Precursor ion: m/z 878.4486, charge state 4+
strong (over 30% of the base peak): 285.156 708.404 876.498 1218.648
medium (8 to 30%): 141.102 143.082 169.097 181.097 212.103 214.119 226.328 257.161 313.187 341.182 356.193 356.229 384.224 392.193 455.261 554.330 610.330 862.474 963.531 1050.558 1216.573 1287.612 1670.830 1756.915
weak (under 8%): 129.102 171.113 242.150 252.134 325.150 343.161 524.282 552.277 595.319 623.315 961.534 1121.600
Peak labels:
ion	m/z
y6	554.330
y8 +PG	708.404
y10 +PA	876.498
y11 +S	963.531
y12 +S	1050.558
y13 +A	1121.600
y14 +P	1218.648
b2 +AA	143.082
b3 +A	214.119
b4 +A	285.156
b5 +V	384.224
b6 +A	455.261
b19	1670.830
y1-H2O	129.102
b7-H2O	524.282
b8-H2O	595.319
a4	257.161
a5	356.229
int. AP-CO	141.102
int. AP	169.097
int. AV	171.113
int. PN	212.103
int. AAV	242.150
int. PGP	252.134
int. AAAV	313.187
int. PTAA	341.182
int. PASS	343.161
int. PNPTAA	552.277
Peptide call: AAAAVASAASC[Carbamidomethyl]RPLGSGTAPNPTAAAPASSPAPGPGPVGK
Confidence: strong, 90%
Close rivals: -
Elemental formula: C149H244N46O50S | Calculated mass: 3509.7685 Da | Precursor mass error: -0.9 ppm | Intensity explained: 81% | Bond coverage: 13 of 39 | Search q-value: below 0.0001 | Neutral mass: 3509.765 Da | Residues whose order the peaks leave open: S7-A19, P20-A26, P31-A32, P33-G34, P35-K40

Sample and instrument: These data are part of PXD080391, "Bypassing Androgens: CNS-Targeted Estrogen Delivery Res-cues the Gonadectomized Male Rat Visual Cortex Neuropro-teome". The sample under study is from Rattus norvegicus. Visual cortex homogenized in 8 M urea, reduced, alkylated, trypsin digested, C18 cleanup; nanoLC on PepMap Neo C18 with Orbitrap Exploris 480, positive mode, DDA (90 min gradient) and DIA (60 min, variable 8 m/z windows). Sample conditions: strain: Brown Norway; material: visual cortex. Protein cleavage by trypsin. The mass spectrometer used for acquisition was Orbitrap Exploris 480.